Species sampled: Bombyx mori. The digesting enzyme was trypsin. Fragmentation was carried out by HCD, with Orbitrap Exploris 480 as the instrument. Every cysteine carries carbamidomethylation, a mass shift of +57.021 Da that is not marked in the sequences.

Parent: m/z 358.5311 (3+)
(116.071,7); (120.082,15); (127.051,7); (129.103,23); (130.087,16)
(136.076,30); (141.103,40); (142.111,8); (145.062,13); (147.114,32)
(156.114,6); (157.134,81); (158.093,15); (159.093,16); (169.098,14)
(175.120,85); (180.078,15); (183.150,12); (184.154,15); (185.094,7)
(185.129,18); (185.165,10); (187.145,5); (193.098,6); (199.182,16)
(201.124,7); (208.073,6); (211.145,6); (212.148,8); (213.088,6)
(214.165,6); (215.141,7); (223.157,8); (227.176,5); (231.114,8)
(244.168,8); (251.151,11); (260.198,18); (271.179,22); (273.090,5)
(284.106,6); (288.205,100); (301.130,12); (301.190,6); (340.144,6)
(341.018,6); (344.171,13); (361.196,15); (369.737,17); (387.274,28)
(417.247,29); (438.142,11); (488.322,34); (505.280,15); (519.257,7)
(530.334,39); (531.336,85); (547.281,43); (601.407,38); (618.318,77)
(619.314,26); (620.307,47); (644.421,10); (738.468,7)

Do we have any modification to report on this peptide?
No reportable modification.

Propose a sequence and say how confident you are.
1) DGYHLTVLR | high

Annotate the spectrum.
imm(Y) 136.076 | a2 145.062 | y1-17 158.093 | y1 175.120 | y2-17 271.179 | y2 288.205 | y6^2 369.737 | y3 387.274 | y4 488.322 | y5 601.407 | y6 738.468

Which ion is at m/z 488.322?
The peak at m/z 488.322 is assigned to y4, which represents the last 4 residues (TVLR), charge 1+.

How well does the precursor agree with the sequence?
m/z calculated: 358.5295. Resulting error: +4.6 ppm.